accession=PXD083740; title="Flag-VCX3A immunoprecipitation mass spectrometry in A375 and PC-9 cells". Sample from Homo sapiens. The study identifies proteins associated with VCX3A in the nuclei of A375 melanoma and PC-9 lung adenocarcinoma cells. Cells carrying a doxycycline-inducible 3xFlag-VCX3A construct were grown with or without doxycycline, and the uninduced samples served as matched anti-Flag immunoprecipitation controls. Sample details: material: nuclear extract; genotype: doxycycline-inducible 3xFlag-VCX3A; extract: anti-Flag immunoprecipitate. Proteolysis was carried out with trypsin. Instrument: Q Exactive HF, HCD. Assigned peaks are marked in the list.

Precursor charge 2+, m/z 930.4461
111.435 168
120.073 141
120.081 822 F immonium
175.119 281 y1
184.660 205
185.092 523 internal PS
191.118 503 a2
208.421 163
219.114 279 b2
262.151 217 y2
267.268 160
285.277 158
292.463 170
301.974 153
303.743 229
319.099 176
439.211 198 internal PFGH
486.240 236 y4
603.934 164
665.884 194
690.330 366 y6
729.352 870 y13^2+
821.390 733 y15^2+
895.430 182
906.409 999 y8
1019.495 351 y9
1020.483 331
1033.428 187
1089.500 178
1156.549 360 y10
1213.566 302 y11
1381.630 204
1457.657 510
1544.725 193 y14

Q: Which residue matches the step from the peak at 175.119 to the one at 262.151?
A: A residue mass of 87.032, that of serine (S), matches the observed gap of 87.032.

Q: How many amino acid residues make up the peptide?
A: Number of residues: 17.

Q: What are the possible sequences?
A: AFPSPFGHLSEGFSHSR
Estimated probability: 99%
Other candidates: none

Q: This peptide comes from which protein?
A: Sequestosome-1 (SQSTM1, Q13501), residues 167 to 183.